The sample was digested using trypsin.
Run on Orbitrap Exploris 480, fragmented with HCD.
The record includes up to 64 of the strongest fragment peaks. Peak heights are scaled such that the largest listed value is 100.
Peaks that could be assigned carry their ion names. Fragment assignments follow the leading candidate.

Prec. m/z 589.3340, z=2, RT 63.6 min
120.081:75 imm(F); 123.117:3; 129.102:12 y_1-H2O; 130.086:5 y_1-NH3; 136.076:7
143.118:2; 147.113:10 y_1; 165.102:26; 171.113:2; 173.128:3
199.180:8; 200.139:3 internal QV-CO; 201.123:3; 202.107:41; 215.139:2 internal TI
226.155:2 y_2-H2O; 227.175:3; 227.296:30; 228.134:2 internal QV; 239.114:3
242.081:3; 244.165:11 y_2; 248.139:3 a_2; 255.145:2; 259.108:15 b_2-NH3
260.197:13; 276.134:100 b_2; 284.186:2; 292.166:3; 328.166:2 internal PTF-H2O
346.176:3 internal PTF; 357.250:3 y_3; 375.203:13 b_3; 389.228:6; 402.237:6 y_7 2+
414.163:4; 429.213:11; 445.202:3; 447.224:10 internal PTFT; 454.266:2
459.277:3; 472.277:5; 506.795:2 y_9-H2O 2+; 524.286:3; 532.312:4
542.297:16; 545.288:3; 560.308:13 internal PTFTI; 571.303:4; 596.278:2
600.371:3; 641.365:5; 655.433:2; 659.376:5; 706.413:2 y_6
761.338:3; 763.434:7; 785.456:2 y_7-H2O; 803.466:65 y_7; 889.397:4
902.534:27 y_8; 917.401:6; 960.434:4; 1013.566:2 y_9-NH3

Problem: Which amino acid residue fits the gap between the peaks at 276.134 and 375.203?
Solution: Spacing 99.069 -> valine (V), residue mass 99.068.

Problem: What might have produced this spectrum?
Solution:
  FQVPTFTIPK [0.99]

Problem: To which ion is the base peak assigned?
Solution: It is b_2 at m/z 276.134: the first 2 residues (FQ), charge 1+.

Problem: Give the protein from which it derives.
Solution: Apolipoprotein B-100 (APOB, P04114), residues 1335 to 1344.